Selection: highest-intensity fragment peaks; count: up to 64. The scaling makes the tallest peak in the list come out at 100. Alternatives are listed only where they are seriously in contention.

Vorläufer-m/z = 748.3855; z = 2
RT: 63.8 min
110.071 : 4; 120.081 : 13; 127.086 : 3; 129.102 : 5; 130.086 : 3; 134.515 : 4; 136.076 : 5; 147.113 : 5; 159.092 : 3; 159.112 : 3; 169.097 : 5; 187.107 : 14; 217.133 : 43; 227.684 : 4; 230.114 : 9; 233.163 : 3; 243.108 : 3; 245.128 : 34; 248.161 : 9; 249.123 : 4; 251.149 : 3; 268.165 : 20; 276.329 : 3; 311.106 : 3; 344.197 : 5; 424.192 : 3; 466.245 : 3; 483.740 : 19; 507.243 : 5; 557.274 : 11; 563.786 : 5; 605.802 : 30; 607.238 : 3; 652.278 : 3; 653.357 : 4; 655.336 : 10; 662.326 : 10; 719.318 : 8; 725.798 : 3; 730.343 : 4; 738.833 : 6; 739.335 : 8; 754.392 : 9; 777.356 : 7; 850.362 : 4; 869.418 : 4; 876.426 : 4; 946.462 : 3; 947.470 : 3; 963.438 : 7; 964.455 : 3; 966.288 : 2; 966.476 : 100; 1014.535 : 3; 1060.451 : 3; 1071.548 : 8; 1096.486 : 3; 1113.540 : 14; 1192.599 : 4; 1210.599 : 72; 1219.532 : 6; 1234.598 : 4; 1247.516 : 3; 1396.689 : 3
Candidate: VSVPFPDTYEITK [0.99]
Modified residues: none; Molecular formula: C70H106N14O22; Calculated mass: 1494.7606 Da; Precursor mass error: -2.8 ppm; Peptide ends: one end was not made by the enzyme
Assigned peaks: 966.48 y8, 1210.60 y10, 217.13 int. PF-CO, 245.13 int. PF, 605.80 y10^2, 268.17 b3-H2O, 483.74 y8^2, 187.11 b2, 1113.54 y9, 120.08 immonium F, 557.27 y9^2, 655.34 y11^2, 248.16 y2, 754.39 y6, 719.32 int. PDTYEI, 136.08 immonium Y, 169.10 b2-H2O, 507.24 int. TYEI, 129.10 y1-H2O, 147.11 y1, 344.20 int. VPF, 653.36 y5, 869.42 y7, 1192.60 y10-H2O, 130.09 y1-NH3, 1396.69 y12, 159.11 a2

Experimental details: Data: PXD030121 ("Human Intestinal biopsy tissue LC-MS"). Species: Homo sapiens. Sample conditions: material: colon biopsy tissue; clinical group: severe ulcerative colitis; treatment: none (no infliximab history). Proteins were subjected to digestion with trypsin. Fragmentation was carried out by HCD, with Orbitrap Exploris 480 as the instrument.